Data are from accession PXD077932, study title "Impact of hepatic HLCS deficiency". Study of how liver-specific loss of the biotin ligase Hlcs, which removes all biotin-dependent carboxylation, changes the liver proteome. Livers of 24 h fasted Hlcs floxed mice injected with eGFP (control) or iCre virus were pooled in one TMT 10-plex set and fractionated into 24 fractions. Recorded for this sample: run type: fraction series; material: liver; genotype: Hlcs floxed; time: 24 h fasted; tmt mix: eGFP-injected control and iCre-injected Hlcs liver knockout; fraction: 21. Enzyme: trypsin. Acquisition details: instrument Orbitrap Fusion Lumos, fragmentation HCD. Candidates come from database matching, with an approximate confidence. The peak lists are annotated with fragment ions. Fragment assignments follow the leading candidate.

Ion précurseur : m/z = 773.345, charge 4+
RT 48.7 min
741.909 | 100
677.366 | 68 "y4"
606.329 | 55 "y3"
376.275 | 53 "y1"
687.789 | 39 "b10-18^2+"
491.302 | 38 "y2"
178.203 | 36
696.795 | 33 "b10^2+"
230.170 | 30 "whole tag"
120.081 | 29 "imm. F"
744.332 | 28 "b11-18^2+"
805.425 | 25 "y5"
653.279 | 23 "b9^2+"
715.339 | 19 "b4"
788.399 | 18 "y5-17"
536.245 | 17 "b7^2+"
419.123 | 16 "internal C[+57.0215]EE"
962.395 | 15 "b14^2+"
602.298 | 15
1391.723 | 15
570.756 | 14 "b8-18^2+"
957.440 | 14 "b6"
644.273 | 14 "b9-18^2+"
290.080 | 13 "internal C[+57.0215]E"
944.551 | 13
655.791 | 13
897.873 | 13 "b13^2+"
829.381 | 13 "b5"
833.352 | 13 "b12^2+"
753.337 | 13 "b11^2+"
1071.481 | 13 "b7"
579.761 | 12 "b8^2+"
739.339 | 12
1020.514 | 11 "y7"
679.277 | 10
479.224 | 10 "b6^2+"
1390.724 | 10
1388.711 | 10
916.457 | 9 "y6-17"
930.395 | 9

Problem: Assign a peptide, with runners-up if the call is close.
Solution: [+229.1629]-STC[+57.0215]HNQNSM[+15.9949]SIC[+57.0215]EEFSQQADDK[+229.1629] [0.99]

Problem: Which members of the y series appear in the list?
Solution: y1, y2, y3, y4, y5 and y7.

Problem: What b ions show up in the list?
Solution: b4, b5, b6, b7, b8, b9, b10, b11, b12, b13 and b14.